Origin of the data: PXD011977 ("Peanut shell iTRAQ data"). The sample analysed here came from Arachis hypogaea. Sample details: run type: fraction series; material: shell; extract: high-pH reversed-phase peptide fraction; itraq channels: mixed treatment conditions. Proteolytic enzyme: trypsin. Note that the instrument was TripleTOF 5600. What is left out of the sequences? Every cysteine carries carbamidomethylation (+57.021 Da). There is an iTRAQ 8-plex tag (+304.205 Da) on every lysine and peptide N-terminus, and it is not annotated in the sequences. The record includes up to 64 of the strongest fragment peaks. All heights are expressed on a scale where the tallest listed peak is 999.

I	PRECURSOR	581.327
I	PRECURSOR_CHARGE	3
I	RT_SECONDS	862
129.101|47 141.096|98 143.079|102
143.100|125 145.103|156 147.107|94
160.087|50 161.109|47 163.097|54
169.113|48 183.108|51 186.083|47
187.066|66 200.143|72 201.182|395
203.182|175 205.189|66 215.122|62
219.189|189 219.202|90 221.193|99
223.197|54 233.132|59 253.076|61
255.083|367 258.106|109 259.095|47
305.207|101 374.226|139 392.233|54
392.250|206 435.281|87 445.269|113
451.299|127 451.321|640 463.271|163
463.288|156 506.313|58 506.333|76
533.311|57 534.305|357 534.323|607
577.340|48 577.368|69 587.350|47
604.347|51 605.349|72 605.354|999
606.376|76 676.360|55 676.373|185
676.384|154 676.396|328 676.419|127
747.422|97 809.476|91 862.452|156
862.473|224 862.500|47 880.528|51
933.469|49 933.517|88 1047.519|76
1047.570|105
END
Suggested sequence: SAAAAADANLMK
Assignment confidence: near certain
Formula: C60[13C]14H128N20[15N]2O23S
Calculated monoisotopic mass: 1740.9654 Da
Share of listed intensity explained: 42%
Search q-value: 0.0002
Measured neutral mass: 1740.959 Da
Order taken from the database: L10-M11
Assignments: 451.321 -> y_1, 809.476 -> y_4, 880.528 -> y_5, 392.250 -> b_1, 463.288 -> b_2, 534.323 -> b_3, 605.354 -> b_4, 676.396 -> b_5, 747.422 -> b_6, 862.452 -> b_7, 1047.519 -> b_9, 445.269 -> b_2-H2O, 587.350 -> b_4-H2O, 435.281 -> a_2, 506.333 -> a_3, 577.368 -> a_4